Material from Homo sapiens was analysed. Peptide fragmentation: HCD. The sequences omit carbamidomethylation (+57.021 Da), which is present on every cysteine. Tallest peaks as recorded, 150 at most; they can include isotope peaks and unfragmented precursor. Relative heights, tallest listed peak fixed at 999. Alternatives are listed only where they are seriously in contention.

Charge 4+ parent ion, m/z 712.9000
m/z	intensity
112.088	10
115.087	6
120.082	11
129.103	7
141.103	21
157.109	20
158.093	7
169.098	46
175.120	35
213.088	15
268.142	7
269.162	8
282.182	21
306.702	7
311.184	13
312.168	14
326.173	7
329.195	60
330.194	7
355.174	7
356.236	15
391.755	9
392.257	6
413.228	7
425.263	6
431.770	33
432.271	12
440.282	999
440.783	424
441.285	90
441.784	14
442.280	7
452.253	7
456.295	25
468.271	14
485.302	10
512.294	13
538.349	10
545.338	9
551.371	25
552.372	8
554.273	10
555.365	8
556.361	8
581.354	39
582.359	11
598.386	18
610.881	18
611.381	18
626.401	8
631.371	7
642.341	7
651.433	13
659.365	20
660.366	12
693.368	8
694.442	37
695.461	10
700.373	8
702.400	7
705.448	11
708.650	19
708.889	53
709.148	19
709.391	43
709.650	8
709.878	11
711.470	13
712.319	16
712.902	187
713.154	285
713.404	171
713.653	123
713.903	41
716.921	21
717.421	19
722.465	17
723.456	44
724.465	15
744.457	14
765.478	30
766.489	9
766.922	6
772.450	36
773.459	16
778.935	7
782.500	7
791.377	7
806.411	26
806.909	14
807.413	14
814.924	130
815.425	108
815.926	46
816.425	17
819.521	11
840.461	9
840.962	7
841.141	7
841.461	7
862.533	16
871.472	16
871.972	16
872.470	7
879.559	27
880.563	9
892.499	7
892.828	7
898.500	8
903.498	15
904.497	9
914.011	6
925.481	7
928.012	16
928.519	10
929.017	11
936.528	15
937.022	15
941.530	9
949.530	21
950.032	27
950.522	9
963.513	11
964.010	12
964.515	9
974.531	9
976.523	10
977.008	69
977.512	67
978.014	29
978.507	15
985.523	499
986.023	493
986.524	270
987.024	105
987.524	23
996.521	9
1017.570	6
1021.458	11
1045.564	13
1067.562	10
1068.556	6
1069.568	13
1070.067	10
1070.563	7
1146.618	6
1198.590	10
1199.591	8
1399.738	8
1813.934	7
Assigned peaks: 112.088 = R-17 immonium | 120.082 = F immonium | 141.103 = internal PA-28 | 157.109 = y1-18 | 158.093 = y1-17 | 169.098 = internal PA | 175.120 = y1 | 213.088 = internal PD | 268.142 = b2-17 | 282.182 = internal PAI | 311.184 = y3-18 | 312.168 = y3-17 | 326.173 = internal PDI | 329.195 = y3 | 356.236 = y6^2 | 391.755 = y7^2 | 392.257 = y7^2 iso1 | 413.228 = b3 | 431.770 = y8-17^2 | 432.271 = y8-17^2 iso1 | 440.282 = y8^2 | 440.783 = y8^2 iso1 | 441.285 = y8^2 iso2 | 441.784 = y8^2 iso3 | 452.253 = b7^2 | 468.271 = y4-17 | 485.302 = y4 | 512.294 = b4 | 545.338 = y10-18^2 | 551.371 = internal PAILR | 552.372 = internal PAILR iso1 | 581.354 = y5-17 | 582.359 = y5-17 iso1 | 598.386 = y5 | 610.881 = y11^2 | 611.381 = y11^2 iso1 | 631.371 = a5 | 642.341 = b5-17 | 659.365 = b5 | 660.366 = b5 iso1 | 694.442 = y6-17 | 700.373 = b12-17^2 | 708.650 = prec-17^4 | 708.889 = b12^2 | 709.391 = b12^2 iso1 | 712.902 = prec^4 | 713.154 = prec^4 iso1 | 713.404 = prec^4 iso2 | 713.653 = prec^4 iso3 | 716.921 = y13^2 | 717.421 = y13^2 iso1 | 744.457 = a6 | 765.478 = y7-17 | 772.450 = b6 | 773.459 = b6 iso1 | 782.500 = y7 | 806.411 = b14-17^2 | 806.909 = b14-17^2 iso1 | 807.413 = b14-17^2 iso2 | 814.924 = b14^2 | 815.425 = b14^2 iso1 | 815.926 = b14^2 iso2 | 816.425 = b14^2 iso3 | 862.533 = y8-17 | 871.472 = b15^2 | 871.972 = b15^2 iso1 | 872.470 = b15^2 iso2 | 879.559 = y8 | 880.563 = y8 iso1 | 903.498 = b7 | 904.497 = b7 iso1 | 928.012 = b16^2 | 928.519 = b16^2 iso1 | 929.017 = b16^2 iso2 | 974.531 = b8 | 976.523 = b17-18^2 | 977.008 = b17-17^2 | 977.512 = b17-17^2 iso1 | 978.014 = b17-17^2 iso2 | 978.507 = b17-17^2 iso3 | 985.523 = b17^2 | 986.023 = b17^2 iso1 | 986.524 = b17^2 iso2 | 987.024 = b17^2 iso3 | 1017.570 = a9 | 1045.564 = b9 | 1069.568 = b19^2 | 1070.067 = b19^2 iso1 | 1070.563 = b19^2 iso2 | 1146.618 = b10 | 1399.738 = b12-17
Best match: RQQVFIMAATNRPDIIDPAILRPGR, 0.99
PTMs: none
Error: +1.9 ppm
Share of listed intensity explained: 89%
Taxon: Homo sapiens
Stretches of unproven order: R1-Q3, N11-R12, P13-D14, P23-G24